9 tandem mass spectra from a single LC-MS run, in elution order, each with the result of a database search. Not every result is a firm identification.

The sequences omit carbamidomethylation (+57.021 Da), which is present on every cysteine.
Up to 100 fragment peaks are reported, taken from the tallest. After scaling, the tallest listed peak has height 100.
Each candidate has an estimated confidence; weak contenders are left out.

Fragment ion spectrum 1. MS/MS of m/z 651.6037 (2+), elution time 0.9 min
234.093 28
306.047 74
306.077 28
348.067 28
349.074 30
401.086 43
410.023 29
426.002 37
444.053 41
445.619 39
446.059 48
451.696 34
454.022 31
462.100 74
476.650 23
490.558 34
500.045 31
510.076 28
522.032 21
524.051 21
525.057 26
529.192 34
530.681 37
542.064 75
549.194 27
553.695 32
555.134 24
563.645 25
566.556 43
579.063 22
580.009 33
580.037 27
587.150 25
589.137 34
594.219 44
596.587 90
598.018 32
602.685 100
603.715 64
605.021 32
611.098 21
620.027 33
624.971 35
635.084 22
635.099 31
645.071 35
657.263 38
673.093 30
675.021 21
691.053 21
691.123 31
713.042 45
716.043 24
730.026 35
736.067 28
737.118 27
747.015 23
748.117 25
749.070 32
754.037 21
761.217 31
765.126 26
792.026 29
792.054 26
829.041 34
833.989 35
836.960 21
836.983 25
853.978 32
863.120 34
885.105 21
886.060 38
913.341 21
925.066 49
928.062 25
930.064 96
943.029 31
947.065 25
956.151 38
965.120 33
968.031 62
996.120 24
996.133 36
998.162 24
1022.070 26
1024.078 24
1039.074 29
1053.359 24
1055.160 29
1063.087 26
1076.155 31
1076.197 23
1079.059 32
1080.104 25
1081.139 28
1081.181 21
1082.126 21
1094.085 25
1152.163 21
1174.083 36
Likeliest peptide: no confident match

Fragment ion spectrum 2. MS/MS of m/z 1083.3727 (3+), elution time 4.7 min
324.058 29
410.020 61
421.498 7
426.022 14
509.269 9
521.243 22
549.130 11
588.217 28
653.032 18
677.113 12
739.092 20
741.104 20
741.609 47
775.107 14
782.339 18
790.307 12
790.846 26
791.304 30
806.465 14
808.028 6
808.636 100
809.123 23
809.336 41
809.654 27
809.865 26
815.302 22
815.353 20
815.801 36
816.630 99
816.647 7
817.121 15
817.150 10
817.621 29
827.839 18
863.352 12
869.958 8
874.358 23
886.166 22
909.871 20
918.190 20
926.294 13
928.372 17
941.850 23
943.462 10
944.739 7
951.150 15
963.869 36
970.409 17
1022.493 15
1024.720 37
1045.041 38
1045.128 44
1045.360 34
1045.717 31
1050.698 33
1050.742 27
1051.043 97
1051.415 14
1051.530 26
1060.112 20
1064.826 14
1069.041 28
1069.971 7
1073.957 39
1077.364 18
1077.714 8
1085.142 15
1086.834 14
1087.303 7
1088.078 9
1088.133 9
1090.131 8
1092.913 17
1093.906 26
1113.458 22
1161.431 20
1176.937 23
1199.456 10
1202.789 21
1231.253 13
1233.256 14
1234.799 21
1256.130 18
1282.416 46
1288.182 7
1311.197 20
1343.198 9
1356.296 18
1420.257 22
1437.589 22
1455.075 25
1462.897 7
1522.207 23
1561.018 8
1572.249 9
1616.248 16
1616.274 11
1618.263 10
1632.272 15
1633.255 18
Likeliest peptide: no reliable match

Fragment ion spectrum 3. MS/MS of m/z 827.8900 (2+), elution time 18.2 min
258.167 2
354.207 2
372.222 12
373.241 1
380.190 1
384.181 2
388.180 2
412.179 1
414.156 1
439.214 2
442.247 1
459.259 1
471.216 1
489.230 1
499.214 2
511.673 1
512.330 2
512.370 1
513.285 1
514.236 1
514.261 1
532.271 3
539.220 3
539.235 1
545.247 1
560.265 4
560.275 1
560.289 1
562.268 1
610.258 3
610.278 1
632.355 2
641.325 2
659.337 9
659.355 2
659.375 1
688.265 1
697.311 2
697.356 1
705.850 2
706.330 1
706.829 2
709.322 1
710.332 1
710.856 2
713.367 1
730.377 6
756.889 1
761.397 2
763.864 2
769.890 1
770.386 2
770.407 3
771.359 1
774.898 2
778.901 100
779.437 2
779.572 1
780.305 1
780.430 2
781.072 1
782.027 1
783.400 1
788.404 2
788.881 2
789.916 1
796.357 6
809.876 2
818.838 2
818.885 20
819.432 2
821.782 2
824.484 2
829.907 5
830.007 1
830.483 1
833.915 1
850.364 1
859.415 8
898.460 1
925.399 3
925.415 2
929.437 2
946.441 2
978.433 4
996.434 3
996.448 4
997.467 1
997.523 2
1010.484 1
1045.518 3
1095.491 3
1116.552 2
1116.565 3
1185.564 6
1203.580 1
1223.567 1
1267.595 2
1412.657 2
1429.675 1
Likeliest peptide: no peptide assigned

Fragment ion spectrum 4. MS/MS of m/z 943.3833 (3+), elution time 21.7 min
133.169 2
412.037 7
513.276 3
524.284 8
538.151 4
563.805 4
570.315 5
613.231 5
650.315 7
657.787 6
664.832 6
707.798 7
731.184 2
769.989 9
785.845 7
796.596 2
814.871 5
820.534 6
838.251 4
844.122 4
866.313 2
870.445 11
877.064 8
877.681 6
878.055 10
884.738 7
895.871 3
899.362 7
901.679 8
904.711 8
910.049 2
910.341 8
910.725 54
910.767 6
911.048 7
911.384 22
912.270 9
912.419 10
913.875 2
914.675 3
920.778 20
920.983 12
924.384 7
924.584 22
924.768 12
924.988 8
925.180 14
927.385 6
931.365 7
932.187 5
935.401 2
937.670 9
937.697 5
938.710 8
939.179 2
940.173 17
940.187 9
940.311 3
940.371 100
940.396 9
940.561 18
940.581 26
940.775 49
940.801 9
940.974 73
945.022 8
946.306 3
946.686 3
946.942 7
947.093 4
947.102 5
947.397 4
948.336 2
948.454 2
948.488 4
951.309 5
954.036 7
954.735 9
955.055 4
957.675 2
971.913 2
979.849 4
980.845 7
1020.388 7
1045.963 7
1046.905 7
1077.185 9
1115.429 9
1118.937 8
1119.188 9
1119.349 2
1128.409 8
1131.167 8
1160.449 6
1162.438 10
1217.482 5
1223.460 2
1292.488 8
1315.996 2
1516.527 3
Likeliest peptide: unassigned

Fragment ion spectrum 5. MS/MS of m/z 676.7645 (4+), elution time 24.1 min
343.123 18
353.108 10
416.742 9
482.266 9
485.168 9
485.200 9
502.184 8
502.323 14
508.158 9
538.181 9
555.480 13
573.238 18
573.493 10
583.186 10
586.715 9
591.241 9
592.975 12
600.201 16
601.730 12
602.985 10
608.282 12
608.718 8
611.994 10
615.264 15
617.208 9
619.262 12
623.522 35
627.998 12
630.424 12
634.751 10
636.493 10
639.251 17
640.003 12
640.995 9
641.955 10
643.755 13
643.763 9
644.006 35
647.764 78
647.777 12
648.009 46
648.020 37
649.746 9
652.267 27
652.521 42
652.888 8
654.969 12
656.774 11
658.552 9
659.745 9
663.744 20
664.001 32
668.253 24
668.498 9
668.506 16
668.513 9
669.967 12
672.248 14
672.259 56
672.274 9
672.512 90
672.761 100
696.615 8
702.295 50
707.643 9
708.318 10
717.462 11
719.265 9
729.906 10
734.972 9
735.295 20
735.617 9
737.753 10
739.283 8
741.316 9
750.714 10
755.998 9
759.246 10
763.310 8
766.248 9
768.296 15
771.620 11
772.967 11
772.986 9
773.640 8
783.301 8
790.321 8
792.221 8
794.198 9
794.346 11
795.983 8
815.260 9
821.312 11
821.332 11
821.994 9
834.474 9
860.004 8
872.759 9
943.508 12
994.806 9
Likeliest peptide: unidentified

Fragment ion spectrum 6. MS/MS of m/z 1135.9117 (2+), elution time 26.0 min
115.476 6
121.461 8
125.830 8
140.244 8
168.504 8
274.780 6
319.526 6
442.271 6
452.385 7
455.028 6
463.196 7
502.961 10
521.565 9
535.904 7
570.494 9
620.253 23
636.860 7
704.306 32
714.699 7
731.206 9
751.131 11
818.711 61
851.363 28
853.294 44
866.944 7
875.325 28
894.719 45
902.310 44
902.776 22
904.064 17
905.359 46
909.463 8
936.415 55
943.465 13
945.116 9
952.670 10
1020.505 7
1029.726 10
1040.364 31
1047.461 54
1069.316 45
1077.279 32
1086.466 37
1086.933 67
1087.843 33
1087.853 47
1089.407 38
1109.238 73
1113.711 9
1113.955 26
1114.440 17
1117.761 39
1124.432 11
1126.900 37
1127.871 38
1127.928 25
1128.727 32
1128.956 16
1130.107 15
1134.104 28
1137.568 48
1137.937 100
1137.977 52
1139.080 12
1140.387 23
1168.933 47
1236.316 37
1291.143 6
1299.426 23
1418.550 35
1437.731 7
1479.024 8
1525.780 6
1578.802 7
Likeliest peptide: none found

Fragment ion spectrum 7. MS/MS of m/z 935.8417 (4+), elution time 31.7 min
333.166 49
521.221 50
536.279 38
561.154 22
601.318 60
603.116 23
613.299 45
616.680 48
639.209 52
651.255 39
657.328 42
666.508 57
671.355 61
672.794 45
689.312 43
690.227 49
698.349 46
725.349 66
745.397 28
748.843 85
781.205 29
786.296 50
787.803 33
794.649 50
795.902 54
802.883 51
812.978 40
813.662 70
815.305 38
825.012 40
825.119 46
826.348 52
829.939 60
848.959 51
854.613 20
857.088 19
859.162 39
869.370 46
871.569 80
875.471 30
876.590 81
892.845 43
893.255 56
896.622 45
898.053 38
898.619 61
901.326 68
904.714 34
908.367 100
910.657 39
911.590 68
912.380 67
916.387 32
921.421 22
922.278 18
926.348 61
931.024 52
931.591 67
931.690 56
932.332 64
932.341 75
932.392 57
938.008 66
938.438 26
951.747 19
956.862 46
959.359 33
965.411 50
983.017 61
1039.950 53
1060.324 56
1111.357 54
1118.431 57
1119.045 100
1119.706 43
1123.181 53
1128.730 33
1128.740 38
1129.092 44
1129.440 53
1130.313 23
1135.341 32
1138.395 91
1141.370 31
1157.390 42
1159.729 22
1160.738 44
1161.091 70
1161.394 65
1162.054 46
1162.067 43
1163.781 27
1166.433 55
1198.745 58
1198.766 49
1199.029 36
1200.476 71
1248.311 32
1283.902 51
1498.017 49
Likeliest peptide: no reliable match

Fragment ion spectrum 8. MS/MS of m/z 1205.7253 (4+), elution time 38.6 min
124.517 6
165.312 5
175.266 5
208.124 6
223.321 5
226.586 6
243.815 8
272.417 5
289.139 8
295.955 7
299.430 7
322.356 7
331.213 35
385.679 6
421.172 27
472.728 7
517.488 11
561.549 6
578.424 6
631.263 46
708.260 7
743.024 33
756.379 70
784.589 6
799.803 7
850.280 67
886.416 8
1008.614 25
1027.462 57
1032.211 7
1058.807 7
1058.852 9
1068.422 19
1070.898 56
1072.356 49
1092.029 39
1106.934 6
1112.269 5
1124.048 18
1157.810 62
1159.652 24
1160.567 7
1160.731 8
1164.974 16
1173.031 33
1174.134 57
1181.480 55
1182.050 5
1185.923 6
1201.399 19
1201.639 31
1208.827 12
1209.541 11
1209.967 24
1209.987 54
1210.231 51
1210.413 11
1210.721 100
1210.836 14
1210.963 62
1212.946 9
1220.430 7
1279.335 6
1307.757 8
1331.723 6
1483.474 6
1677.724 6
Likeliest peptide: none found

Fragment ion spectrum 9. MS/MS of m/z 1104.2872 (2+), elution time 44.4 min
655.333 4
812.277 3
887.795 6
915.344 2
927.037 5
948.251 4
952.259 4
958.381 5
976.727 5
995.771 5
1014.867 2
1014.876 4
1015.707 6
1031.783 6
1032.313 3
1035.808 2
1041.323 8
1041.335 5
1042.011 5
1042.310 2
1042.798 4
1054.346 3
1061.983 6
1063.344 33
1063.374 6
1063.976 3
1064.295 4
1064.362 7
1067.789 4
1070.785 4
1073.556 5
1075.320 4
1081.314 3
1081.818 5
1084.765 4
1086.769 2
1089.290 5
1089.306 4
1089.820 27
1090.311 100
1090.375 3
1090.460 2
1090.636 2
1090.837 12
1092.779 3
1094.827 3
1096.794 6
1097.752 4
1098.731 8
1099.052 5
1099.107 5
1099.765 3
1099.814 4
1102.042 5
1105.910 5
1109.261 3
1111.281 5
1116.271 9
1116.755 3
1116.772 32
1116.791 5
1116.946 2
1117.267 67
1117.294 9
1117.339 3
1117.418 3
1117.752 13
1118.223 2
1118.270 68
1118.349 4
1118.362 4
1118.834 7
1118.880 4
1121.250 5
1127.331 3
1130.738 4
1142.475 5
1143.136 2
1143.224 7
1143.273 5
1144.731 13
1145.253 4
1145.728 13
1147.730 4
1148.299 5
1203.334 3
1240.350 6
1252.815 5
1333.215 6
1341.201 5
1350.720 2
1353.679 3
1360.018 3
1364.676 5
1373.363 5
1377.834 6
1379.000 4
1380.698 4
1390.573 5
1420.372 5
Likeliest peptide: no confident match

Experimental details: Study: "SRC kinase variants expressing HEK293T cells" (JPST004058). Sample source (organism): Homo sapiens. Proteins were cut into peptides with trypsin.